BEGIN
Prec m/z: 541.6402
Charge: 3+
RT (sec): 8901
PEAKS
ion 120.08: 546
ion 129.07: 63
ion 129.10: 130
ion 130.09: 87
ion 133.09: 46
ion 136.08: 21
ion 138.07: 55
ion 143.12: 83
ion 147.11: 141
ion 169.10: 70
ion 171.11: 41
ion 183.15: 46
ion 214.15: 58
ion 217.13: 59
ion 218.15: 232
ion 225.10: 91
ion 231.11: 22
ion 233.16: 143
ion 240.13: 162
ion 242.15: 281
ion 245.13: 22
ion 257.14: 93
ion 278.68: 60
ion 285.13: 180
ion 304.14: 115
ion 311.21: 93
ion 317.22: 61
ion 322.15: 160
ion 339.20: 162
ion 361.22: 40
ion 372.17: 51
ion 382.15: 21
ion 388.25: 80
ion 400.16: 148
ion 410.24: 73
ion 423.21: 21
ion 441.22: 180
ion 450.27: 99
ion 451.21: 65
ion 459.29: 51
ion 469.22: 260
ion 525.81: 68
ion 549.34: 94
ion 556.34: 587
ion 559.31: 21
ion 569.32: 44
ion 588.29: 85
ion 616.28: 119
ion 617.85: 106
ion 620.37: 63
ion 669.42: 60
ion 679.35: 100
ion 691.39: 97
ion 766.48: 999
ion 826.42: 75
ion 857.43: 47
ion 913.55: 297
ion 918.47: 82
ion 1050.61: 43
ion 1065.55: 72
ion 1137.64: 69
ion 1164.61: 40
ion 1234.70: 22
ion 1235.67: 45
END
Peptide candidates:
1. AGIFPSHFPLPAAVAK, 99%
Formula: C79H119N19O18; Theoretical neutral mass: 1621.8980 Da; Precursor error: +0.4 ppm; Explained intensity: 81%; Precursor neutral mass: 1621.899 Da; Stretches of unproven order: A1-G2
Marked peaks: 120.08 [immonium F]; 129.07 [b2]; 129.10 [y1-H2O]; 130.09 [y1-NH3]; 143.12 [int(GI-CO)]; 147.11 [y1]; 169.10 [int(PA)]; 171.11 [int(GI)]; 214.15 [a3]; 217.13 [int(FP-CO)]; 218.15 [y2]; 225.10 [int(SH)]; 240.13 [int(PAA)]; 242.15 [b3]; 245.13 [int(FP)]; 257.14 [int(HF-CO)]; 278.68 [y6++]; 285.13 [int(HF)]; 304.14 [int(PSH-H2O)]; 317.22 [y3]; 322.15 [int(PSH)]; 339.20 [int(PAAV)]; 372.17 [int(SHF)]; 388.25 [y4]; 410.24 [int(PAAVA)]; 450.27 [int(PLPAA)]; 459.29 [y5]; 469.22 [int(FPSH)]; 525.81 [y10++]; 549.34 [int(PLPAAV)]; 556.34 [y6]; 569.32 [y11++]; 617.85 [y12++]; 669.42 [y7]; 679.35 [int(PSHFPL)]; 691.39 [y13++]; 766.48 [y8]; 857.43 [b8]; 913.55 [y9]; 1050.61 [y10]; 1137.64 [y11]; 1164.61 [b11]; 1234.70 [y12]; 1235.67 [b12]

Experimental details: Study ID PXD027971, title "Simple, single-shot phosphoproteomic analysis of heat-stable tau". The study's record names Macaca mulatta and Rattus norvegicus. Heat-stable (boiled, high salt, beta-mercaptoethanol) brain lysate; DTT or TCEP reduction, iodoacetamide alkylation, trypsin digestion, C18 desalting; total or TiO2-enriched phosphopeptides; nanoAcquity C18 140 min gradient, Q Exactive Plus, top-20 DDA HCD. The sample: material: dorsolateral prefrontal cortex; time: 19.5 years of age; age group: aged, low tau phosphorylation; extract: heat-stable fraction, total lysate (unenriched). Protein digestion was performed with trypsin.